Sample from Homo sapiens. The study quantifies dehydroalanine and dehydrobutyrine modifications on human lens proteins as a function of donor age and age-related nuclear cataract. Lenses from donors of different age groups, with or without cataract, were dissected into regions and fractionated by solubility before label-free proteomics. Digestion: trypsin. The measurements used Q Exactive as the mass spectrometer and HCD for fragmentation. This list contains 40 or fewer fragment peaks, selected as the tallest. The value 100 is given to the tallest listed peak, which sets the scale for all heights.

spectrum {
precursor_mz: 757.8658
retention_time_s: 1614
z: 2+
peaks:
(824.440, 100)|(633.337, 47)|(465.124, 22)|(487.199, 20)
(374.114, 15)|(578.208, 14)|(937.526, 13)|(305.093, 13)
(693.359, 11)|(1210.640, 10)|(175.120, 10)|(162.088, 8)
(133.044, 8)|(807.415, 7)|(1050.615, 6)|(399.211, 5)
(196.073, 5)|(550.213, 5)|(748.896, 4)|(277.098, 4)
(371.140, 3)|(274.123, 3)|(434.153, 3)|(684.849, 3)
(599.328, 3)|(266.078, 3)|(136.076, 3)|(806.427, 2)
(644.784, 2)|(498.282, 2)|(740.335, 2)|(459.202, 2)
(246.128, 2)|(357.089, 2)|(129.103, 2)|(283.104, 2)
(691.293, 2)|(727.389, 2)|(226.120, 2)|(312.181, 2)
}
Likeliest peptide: [+57.0215]-SC[+57.0215]C[+57.0215]LIPQTVSHR, probability 90%
Modified residues: carbamidomethylation on the N-terminus, carbamidomethylation on C2 and carbamidomethylation on C3
Theoretical neutral mass: 1513.7130 Da
Error: +2.7 ppm
Explained intensity: 64%
Bonds covered: 10 of 11
Protein match: Gamma-crystallin C (CRYGC, P07315)
Residues: 78-89
Organism: Homo sapiens
Neutral mass: 1513.717 Da
Residues whose order the peaks leave open: S1-C2
Peaks accounted for: 824.440 = y7 | 465.124 = b3 | 578.208 = b4 | 937.526 = y8 | 305.093 = b2 | 1210.640 = y10 | 175.120 = y1 | 133.044 = imm C(cam) | 807.415 = y7-NH3 | 1050.615 = y9 | 399.211 = y3 | 550.213 = a4 | 277.098 = a2 | 274.123 = C[+57.0215]L internal | 434.153 = C[+57.0215]C[+57.0215]L internal | 599.328 = y5 | 806.427 = y7-H2O | 498.282 = y4 | 246.128 = C[+57.0215]L-CO internal | 691.293 = b5 | 727.389 = y6 | 226.120 = PQ internal | 312.181 = y2